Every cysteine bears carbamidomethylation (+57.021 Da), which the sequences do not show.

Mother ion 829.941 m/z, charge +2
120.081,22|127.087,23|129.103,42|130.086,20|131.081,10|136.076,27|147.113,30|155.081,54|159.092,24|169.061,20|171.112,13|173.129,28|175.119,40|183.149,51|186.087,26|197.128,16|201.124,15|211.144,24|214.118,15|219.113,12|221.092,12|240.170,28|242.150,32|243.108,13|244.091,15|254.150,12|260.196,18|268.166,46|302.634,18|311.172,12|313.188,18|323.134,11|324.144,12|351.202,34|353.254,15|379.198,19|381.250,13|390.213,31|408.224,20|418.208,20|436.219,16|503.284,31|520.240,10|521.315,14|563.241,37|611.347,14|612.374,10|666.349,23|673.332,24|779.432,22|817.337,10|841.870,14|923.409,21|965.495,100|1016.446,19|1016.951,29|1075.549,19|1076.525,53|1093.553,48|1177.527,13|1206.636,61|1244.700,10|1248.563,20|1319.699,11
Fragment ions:
y1 +K: 147.113
y2 +I: 260.196
y4 +NE: 503.284
y5 +Y: 666.349
y6 +L: 779.432
y8 +GE: 965.495
y9 +Q: 1093.553
y10 +L: 1206.636
b2 +GQ: 186.087
b3 +G: 243.108
y1-H2O: 129.103
y1-NH3: 130.086
y9-H2O: 1075.549
y9-NH3: 1076.525
b2-NH3: 169.061
b4-NH3: 323.134
b5-NH3: 436.219
int(GPI): 268.166
int(GPIL): 381.250
int(ELYN): 520.240
imm. Y: 136.076
Peptide candidates: {"GQGPILQGELYNEIK": "almost certain, 99%"}
Mods: none
Molecular formula: C74H119N19O24
Share of listed intensity explained: 42%
Bonds covered: 10 of 14
From protein: Nuclear migration protein nudC (EmuJ_000463400, A0A068Y2R1)
Order not fixed by the main ion series: G1-Q2, P4-I5, G8-E9, N12-E13

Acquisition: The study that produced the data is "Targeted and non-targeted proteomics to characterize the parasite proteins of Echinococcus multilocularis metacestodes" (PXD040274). Sample species: Echinococcus multilocularis. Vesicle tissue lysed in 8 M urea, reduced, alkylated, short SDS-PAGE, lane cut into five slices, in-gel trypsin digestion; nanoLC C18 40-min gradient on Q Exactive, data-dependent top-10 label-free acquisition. Digestion: trypsin. Fragmentation by HCD.